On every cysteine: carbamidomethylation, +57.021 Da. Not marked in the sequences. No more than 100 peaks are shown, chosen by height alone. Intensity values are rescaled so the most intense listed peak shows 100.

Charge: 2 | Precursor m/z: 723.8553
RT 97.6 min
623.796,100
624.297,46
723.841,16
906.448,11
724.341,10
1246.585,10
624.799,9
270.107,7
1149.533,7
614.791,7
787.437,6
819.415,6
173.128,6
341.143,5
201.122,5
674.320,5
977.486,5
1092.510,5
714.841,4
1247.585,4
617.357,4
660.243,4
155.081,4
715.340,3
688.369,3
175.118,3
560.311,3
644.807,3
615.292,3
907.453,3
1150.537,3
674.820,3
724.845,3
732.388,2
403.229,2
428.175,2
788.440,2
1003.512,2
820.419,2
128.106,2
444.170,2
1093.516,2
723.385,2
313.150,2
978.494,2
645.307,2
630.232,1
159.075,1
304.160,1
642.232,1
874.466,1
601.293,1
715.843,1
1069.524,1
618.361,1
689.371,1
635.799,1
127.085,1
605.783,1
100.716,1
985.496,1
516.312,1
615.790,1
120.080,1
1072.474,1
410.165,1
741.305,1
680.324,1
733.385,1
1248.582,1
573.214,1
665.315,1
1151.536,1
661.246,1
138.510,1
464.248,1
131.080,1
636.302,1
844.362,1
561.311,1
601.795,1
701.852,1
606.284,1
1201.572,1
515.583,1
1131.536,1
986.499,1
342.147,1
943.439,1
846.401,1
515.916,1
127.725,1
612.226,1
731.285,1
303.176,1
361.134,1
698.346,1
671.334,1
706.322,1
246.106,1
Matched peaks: nothing assigned
Top candidate: no confident match
Precursor neutral mass: 1445.696 Da

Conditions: Recorded for this sample: organism: Synechococcus; treatment: cyanophage infection. Digestion: trypsin. MS/MS on Q Exactive, fragmentation by HCD.